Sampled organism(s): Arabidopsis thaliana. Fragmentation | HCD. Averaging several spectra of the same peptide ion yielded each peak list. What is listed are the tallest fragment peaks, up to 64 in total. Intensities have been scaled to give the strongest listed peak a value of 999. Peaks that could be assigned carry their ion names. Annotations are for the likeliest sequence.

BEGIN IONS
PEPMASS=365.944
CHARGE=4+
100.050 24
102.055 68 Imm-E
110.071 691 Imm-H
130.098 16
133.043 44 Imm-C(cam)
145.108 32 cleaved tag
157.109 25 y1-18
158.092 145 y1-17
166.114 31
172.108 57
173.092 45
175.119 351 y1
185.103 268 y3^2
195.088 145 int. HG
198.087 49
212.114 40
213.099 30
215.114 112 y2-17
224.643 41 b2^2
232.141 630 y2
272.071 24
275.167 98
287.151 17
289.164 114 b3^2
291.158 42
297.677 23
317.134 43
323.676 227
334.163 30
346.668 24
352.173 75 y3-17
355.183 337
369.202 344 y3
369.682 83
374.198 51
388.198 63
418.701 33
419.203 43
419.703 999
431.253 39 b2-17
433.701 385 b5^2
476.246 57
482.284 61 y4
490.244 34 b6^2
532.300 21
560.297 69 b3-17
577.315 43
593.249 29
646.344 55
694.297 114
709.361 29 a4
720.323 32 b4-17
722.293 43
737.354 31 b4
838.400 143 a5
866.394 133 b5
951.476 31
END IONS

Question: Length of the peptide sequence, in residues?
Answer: 10 residues long.

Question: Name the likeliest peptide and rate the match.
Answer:
- [iTRAQ4plex]-FREC[Carbamidomethyl]ELIHGR [almost certain]

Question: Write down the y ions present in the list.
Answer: y1, y2, y3 and y4.

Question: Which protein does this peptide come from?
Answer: Chlorophyll a-b binding protein CP29.1, chloroplastic (LHCB4.1, Q07473), residues 136 to 145 (other genes whose proteins hold it: 2).

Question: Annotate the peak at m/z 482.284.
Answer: The ion at m/z 482.284 is y4, corresponding to the last 4 residues (IHGR), charge 1+.

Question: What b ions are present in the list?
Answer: b2, b3, b4, b5 and b6.